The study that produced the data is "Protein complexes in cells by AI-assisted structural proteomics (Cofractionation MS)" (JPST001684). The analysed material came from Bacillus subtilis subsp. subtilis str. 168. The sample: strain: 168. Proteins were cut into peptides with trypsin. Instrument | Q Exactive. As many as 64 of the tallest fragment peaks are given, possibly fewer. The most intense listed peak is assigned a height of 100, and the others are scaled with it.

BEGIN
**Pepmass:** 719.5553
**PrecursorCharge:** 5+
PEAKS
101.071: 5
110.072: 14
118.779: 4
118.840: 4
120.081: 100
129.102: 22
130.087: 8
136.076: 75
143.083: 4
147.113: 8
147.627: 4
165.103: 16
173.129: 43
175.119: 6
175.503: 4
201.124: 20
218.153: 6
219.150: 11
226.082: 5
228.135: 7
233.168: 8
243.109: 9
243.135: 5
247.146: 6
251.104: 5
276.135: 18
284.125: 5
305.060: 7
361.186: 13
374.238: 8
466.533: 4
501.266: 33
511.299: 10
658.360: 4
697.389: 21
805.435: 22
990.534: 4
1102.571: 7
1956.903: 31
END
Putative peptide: FQFDKDKEAVHSYFVDYINQNTVFFHNLK
Confidence: fairly high, 90%
Could also be: none
Mods: none
Formula: C169H237N41O47
Theoretical neutral mass: 3592.7416 Da
Precursor error: -0.4 ppm
Share of listed intensity explained: 80%
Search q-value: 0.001
From protein: Ribonucleoside-diphosphate reductase subunit alpha (nrdE, P50620)
Taxon: Bacillus subtilis
Peak identities: 147.113 = y1 | 374.238 = y3 | 511.299 = y4 | 658.360 = y5 | 805.435 = y6 | 276.135 = b2 | 1956.903 = b16 | 129.102 = y1-H2O | 130.087 = y1-NH3 | 1102.571 = y9-NH3 | 173.129 = int(TV-CO) | 201.124 = int(TV) | 219.150 = int(FV-CO) | 228.135 = int(IN) | 243.109 = int(NQ) | 247.146 = int(FV) | 251.104 = int(SY) | 501.266 = int(KDKE) | 101.071 = imm(Q) | 110.072 = imm(H) | 120.081 = imm(F) | 136.076 = imm(Y)